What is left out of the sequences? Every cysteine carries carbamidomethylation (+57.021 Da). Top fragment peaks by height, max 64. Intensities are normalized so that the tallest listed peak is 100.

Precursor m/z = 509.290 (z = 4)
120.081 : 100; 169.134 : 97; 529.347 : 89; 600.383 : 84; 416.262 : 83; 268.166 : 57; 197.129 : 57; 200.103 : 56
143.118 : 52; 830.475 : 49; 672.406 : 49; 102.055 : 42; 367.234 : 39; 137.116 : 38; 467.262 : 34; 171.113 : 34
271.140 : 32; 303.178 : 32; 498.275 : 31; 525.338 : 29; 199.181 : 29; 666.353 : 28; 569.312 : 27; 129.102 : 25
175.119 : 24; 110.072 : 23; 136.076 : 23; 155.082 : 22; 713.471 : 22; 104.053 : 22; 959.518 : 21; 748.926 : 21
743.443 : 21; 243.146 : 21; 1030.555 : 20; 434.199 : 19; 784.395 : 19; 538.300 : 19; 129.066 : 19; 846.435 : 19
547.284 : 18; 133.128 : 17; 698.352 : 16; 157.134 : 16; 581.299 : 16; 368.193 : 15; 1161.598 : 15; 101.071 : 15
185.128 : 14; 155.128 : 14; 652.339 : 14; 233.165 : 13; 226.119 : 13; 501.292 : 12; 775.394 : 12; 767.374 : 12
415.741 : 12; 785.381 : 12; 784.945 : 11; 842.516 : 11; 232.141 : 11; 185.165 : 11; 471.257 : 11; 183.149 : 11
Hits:
1. AGAAPVAPEKQATELALLQR: 0.99
Calculated mass: 2033.1269 Da
Bond coverage: 13 of 19
Protein: Rho guanine nucleotide exchange factor 2 (ARHGEF2, Q92974)
Taxon: Homo sapiens
Order not shown by the fragments: A1-G2, P8-T13
Matched peaks: 101.071 a2 | 102.055 Imm-E | 129.066 b2 | 175.119 y1 | 200.103 b3 | 243.146 a4 | 268.166 APV internal | 271.140 b4 | 303.178 y2 | 368.193 b5 | 416.262 y3 | 467.262 b6 | 529.347 y4 | 538.300 b7 | 600.383 y5 | 652.339 b14-H2O++ | 713.471 y6 | 748.926 y13++ | 842.516 y7

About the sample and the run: In terms of species, the sample is from Homo sapiens. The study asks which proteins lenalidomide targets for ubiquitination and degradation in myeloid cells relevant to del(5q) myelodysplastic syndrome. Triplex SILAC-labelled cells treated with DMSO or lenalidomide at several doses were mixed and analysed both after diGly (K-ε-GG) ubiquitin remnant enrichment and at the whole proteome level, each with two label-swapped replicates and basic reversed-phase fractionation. Recorded for this sample: extract: whole proteome; method: triplex SILAC (light/medium/heavy), basic reversed-phase fractionation, Q Exactive; silac mix: light DMSO, medium lenalidomide 1 uM, heavy lenalidomide 10 uM; fraction: 04. The peptides come from proteins digested with trypsin. The spectra were recorded with HCD fragmentation.